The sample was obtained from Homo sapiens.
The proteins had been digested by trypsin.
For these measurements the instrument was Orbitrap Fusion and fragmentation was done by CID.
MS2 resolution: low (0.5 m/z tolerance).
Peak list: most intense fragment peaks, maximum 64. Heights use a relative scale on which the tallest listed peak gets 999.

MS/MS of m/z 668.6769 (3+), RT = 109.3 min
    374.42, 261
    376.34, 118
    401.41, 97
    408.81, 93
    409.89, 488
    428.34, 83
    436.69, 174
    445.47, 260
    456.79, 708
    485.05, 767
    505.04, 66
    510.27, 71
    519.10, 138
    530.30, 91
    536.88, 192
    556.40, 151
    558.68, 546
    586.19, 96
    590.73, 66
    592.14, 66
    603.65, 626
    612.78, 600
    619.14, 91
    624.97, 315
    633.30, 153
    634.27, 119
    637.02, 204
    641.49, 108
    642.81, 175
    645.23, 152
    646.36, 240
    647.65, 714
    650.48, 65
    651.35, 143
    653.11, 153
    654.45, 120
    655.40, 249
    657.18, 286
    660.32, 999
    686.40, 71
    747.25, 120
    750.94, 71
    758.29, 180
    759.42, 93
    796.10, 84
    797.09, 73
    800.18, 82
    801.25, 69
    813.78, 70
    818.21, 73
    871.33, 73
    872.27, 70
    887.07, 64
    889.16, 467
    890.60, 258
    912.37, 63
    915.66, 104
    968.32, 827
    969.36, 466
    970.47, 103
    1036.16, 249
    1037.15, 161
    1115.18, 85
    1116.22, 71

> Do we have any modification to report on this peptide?
Yep: a TMT 6/10/11-plex tag on the N-terminus.

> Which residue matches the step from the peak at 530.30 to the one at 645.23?
It works out to 114.93, which fits aspartate (D) (residue mass 115.03).

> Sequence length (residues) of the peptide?
Peptide length = 16 residues.

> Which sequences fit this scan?
[TMT6plex]-DSSNNAAFPILDHFAR - 0.99

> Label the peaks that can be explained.
968.32 (y8) | 485.05 (y8^2) | 889.16 (b7) | 969.36 (y8+i) | 1036.16 (b8) | 758.29 (y6) | 1037.15 (b8+i) | 633.30 (b4) | 645.23 (y5) | 519.10 (b3) | 747.25 (b5) | 915.66 (b15^2) | 759.42 (y6+i) | 530.30 (y4) | 800.18 (b6-H2O) | 818.21 (b6) | 686.40 (y12^2)